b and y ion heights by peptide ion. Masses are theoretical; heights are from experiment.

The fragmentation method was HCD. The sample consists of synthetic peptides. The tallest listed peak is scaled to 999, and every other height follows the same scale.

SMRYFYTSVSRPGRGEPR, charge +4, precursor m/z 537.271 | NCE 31
175.1190=130 y1
219.0798=19 b2
272.1717=828 y2
308.8423=8 y8+++
337.8529=9 y9+++
343.1600=19 b5++
370.8757=22 y10+++
375.1809=49 b3
384.7092=62 y7++
399.8864=34 y11+++
433.5690=30 y12+++
458.2358=45 y4
475.2155=42 b7++
487.9234=41 y13+++
506.2758=141 y9++
536.9462=346 y14+++
555.8100=43 y10++
563.6157=83 b14+++
582.6229=20 b15+++
591.3007=326 y15+++
599.3260=120 y11++
625.6371=999 b16+++
649.8499=91 y12++
685.3126=135 b5
689.8323=17 b11++
768.4111=15 y7
848.3760=65 b6
1036.4557=17 b8

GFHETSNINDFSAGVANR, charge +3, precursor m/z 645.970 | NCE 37
175.1190=743 y1
289.1619=127 y2
342.1561=320 b3
360.1990=371 y3
459.2674=208 y4
471.1987=270 b4
516.2889=958 y5
587.3260=821 y6
674.3580=999 y7
773.3213=427 b7
821.4265=367 y8
886.4053=240 b8
936.4534=306 y9
1050.4963=220 y10

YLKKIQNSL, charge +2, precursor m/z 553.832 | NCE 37
132.1019=521 y1
219.1339=461 y2
277.1547=253 b2
333.1768=82 y3
405.2496=72 b3
415.7584=85 y7++
461.2354=127 y4
488.2847=69 b8++
533.3446=90 b4
574.3195=70 y5
646.4286=162 b5
702.4145=399 y6
774.4872=201 b6
830.5094=999 y7
888.5302=74 b7
943.5935=166 y8
975.5622=78 b8